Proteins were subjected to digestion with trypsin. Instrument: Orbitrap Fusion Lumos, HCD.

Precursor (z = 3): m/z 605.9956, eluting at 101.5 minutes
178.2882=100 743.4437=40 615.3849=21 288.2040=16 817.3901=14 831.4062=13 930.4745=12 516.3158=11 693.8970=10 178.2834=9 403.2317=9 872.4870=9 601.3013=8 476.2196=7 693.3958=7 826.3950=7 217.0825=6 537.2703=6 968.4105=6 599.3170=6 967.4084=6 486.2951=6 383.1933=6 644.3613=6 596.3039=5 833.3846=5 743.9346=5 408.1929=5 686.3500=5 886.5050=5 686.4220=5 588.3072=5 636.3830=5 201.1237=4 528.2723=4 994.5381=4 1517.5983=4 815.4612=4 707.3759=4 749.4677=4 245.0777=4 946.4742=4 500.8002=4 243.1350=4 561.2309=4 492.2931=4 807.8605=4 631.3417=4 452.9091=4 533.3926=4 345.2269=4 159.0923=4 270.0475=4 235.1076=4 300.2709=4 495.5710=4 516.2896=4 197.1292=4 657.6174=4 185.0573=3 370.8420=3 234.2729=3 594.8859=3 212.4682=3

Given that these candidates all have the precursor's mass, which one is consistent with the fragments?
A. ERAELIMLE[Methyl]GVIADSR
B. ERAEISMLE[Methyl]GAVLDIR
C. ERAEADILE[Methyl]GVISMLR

ERAEISMLE[Methyl]GAVLDIR, labeled B.

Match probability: 90%
Peak annotations: 235.1076 -> b4-17^2+, 288.2040 -> y2, 403.2317 -> y3, 516.3158 -> y4, 537.2703 -> b9^2+, 599.3170 -> b5, 601.3013 -> b11^2+, 615.3849 -> y5, 686.3500 -> b6, 686.4220 -> y6, 707.3759 -> b13^2+, 743.4437 -> y7, 817.3901 -> b7, 886.5050 -> y8, 930.4745 -> b8